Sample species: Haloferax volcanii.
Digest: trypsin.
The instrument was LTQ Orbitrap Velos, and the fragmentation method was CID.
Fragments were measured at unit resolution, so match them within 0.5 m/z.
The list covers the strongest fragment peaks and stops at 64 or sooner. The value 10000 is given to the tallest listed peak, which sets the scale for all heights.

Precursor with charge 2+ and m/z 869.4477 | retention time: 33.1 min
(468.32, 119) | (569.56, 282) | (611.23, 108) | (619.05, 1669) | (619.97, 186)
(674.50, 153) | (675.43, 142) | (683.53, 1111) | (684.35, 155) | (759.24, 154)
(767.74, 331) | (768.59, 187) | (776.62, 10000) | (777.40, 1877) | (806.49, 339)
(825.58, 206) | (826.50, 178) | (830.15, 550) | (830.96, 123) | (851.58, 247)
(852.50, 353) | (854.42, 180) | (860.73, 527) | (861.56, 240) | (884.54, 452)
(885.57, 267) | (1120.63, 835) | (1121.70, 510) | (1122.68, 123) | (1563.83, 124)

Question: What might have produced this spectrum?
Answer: ADGEEVPRPLQASNVR
ID confidence: firm, 99%

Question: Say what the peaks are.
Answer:
* 569.56 = y10²⁺
* 619.05 = y11²⁺
* 683.53 = y12²⁺
* 776.62 = y14²⁺
* 854.42 = b8
* 860.73 = p-H2O²⁺
* 884.54 = y8
* 885.57 = y8 isotope
* 1120.63 = y10-NH3
* 1121.70 = y10-NH3 isotope
* 1563.83 = b15